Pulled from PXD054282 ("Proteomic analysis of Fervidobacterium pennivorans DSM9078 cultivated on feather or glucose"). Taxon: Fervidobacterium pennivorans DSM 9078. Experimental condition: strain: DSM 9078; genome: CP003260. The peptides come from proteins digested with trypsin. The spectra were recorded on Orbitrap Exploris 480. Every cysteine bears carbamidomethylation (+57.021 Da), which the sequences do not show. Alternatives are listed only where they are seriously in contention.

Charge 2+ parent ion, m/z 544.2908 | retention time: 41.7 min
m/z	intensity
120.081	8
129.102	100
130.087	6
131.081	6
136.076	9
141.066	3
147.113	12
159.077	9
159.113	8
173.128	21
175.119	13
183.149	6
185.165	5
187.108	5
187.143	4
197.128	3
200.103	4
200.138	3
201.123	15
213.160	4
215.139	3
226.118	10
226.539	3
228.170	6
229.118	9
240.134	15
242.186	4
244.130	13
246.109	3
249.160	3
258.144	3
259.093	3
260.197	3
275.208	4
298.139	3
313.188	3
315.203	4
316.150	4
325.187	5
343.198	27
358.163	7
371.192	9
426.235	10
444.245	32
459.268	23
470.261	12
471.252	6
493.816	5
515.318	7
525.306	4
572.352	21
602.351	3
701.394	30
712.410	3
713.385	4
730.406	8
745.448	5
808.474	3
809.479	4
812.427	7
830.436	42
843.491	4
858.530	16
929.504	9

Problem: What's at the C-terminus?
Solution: Arginine, i.e. R.

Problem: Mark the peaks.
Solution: 175.119 (y(1) +R), 459.268 (y(4) +GNI), 572.352 (y(5) +I), 701.394 (y(6) +E), 830.436 (y(7) +E), 929.504 (y(8) +V), 159.077 (b(2) +AS), 258.144 (b(3) +V), 812.427 (y(7)-H2O), 141.066 (b(2)-H2O), 240.134 (b(3)-H2O), 131.081 (a(2)), 298.139 (internal-SVE-H2O), 316.150 (internal-SVE), 358.163 (internal-VEE)

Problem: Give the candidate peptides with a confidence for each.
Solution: ASVEEIGNIR (99%)

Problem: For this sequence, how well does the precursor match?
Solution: By calculation the m/z is 544.2907, which means an error of +0.1 ppm.